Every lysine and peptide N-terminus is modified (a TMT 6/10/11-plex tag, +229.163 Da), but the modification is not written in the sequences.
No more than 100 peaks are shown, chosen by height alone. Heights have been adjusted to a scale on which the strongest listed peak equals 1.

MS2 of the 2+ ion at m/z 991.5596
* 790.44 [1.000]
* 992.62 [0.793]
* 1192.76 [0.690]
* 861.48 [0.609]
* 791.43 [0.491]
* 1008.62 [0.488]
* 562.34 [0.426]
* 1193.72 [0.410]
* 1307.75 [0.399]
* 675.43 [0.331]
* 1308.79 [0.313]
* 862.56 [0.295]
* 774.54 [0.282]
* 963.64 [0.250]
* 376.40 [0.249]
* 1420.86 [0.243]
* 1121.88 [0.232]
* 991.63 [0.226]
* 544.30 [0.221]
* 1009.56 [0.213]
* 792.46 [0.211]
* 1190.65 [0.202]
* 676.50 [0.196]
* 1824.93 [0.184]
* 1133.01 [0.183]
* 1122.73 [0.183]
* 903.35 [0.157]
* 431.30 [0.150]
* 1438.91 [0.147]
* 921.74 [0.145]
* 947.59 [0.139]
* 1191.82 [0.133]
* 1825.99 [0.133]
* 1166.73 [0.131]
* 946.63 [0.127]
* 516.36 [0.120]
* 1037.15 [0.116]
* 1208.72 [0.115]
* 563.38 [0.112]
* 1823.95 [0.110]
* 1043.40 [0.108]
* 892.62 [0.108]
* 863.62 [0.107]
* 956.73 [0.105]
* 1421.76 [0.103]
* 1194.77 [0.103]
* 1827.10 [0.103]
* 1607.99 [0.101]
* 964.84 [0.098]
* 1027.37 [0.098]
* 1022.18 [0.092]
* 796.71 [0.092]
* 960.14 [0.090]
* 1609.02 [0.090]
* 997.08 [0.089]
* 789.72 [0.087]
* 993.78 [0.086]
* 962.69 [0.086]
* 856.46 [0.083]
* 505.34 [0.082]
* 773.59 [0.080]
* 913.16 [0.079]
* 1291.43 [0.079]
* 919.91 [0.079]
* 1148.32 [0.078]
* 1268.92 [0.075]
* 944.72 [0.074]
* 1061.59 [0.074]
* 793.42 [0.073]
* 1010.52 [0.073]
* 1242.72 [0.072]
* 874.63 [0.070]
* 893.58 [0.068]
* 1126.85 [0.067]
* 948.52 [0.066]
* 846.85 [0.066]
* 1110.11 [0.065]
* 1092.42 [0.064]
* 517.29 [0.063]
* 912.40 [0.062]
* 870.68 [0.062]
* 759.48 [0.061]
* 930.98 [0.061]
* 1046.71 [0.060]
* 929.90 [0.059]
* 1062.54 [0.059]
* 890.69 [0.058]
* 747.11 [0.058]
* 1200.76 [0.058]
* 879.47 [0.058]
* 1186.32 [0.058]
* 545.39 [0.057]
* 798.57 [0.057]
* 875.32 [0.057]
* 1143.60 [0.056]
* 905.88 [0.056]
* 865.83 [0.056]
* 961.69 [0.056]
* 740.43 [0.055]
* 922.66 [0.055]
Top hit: SNLMDAISFVLGEK
Estimated probability: 0.99
PTMs: only the fixed ones | Molecular formula: C83[13C]8H150N18[15N]2O26S | Precursor error: +4.4 ppm | Share of listed intensity explained: 51% | Backbone bonds with an ion: 11 of 13 | Protein match: Structural maintenance of chromosomes protein 1A (SMC1A, Q14683) | Residues: 39-52 | Protein's organism: Homo sapiens
Peak labels:
- 376.40: y1
- 431.30: b2
- 505.34: y2
- 516.36: a3
- 544.30: b3
- 562.34: y3
- 563.38: y3 M+1
- 675.43: y4 or b4
- 774.54: y5
- 790.44: b5
- 791.43: b5 M+1
- 861.48: b6
- 862.56: b6 M+1
- 921.74: y6
- 922.66: y6 M+1
- 1008.62: y7
- 1009.56: y7 M+1
- 1061.59: b8
- 1062.54: b8 M+1
- 1190.65: b9-H2O
- 1191.82: b9-H2O M+1
- 1192.76: y9
- 1193.72: y9 M+1
- 1208.72: b9
- 1307.75: y10
- 1308.79: y10 M+1
- 1420.86: b11
- 1438.91: y11

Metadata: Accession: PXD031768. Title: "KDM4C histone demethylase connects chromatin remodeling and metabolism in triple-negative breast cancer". In terms of species, the sample is from Homo sapiens. The sample: extract: KDM4C chromatin immunoprecipitation (RIME). Digest: trypsin. MS/MS on LTQ Orbitrap Velos, fragmentation by CID. Fragments were measured at unit resolution, so match them within 0.5 m/z.